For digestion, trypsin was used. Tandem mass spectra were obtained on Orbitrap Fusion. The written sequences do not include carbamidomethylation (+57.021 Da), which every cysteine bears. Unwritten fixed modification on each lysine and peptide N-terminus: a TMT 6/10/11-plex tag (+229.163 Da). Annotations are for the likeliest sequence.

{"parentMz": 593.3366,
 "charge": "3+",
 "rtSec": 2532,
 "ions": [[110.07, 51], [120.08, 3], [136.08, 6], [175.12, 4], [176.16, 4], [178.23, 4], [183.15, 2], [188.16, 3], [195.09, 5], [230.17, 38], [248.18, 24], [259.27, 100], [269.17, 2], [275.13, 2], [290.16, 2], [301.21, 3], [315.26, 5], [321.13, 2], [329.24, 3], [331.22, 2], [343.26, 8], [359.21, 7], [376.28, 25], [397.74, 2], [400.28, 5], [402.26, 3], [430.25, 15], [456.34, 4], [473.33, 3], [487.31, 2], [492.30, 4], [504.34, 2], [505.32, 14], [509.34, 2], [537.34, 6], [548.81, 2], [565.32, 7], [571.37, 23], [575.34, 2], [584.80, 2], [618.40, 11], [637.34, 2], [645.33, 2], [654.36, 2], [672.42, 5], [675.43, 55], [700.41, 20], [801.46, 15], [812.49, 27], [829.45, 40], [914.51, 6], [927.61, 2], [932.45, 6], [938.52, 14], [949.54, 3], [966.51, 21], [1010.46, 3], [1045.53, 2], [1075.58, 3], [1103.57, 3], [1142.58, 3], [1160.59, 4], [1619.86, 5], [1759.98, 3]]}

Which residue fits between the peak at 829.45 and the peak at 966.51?
The separation is 137.06, consistent with histidine (H) at residue mass 137.06.

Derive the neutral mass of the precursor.
1776.988 Da, obtained as 3 × (m/z − 1.00728).

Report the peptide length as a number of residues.
11 amino acid residues.

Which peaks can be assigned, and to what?
y1 +K = 376.28 | y2 +E = 505.32 | y3 +L = 618.40 | y4 +G = 675.43 | y5 +H = 812.49 | b1 +L = 343.26 | b2 +L = 456.34 | b3 +D = 571.37 | b4 +E = 700.41 | b5 +E = 829.45 | b6 +H = 966.51 | b7 +H = 1103.57 | b8 +G = 1160.59 | b9++ +L = 637.34 | y2-H2O = 487.31 | y5-H2O++ = 397.74 | b8-H2O = 1142.58 | a1 = 315.26 | a4 = 672.42 | a5 = 801.46 | a6 = 938.52 | a7 = 1075.58 | internal HG = 195.09 | internal HH = 275.13 | imm. H = 110.07 | tag ion = 230.17

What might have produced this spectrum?
- LLDEEHHGLEK (0.90)